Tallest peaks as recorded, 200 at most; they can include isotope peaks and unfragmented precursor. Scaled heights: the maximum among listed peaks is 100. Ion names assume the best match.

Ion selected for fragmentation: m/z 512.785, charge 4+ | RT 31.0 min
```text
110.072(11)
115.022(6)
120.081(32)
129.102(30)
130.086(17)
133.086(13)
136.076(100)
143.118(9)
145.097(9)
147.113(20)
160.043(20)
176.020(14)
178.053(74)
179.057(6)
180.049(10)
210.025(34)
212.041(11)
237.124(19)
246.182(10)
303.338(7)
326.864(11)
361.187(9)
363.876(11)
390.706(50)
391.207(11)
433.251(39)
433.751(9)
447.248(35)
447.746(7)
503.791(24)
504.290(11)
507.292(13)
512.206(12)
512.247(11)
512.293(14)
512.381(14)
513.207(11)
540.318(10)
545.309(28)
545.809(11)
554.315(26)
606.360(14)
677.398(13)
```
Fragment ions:
- 147.113: y1
- 246.182: y2
- 507.292: y4
- 606.360: y5
- 677.398: y6
- 433.751: y15^4+
- 390.706: b6^2+
- 447.248: b7^2+
- 503.791: b8^2+
- 554.315: b9^2+
- 129.102: y1-H2O
- 130.086: y1-NH3
- 545.309: b9-H2O^2+
- 361.187: internal-VNF
- 110.072: imm H
- 120.081: imm F
- 136.076: imm Y
- 391.207: b6^2+ isotope
- 447.746: b7^2+ isotope
- 504.290: b8^2+ isotope
- 545.809: b9-H2O^2+ isotope
Top hit: RC[+57.0215]IRGHIITYTAVNFVK (near certain)
Explained intensity: 57%
Cleavages seen: 10 of 16
Neutral mass: 2047.111 Da
Order not shown by the fragments: R1-C2, I3-H6, Y10-T11, N14-F15

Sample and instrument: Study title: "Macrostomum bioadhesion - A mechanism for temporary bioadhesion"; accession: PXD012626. Source species: Macrostomum lignano. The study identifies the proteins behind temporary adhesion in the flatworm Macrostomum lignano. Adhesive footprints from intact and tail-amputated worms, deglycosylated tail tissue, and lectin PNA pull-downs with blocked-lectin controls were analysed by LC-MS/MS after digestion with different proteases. Conditions of this sample: strain: DV1; material: adhesive footprints. Peptides were produced with trypsin as the protease. Instrument: Q Exactive; fragmentation: HCD.